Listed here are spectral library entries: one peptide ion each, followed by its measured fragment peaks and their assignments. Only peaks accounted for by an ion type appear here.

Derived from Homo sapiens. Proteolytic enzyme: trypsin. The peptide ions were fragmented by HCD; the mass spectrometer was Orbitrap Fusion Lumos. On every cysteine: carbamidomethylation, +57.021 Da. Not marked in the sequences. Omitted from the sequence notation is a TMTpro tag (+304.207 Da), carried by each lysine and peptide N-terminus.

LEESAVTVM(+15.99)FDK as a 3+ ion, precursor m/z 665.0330
120.081 67 imm(F)
173.128 106 VT-CO internal
183.112 118 VT-H2O internal
201.123 97 VT internal
247.111 64 VM(+15.99) internal
305.214 73 whole tag
398.730 183 y4-CH4SO^2
410.138 51 M(+15.99)FD internal
418.299 110 b1
430.729 75 y4^2
451.320 464 y1
547.341 146 b2
566.347 676 y2
643.699 73 precursor-CH4SO^3
676.383 215 b3
713.415 759 y3
745.405 282 b4-H2O
763.416 394 b4
796.452 367 y4-CH4SO
806.456 82 a5
816.440 163 b5-H2O
834.452 999 b5
860.450 274 y4
895.520 77 y5-CH4SO
905.525 56 a6
933.520 416 b6
959.519 53 y5
996.562 54 y6-CH4SO
1016.556 453 b7-H2O
1034.568 174 b7
1060.562 45 y6
1115.628 59 b8-H2O
How sure: 0.99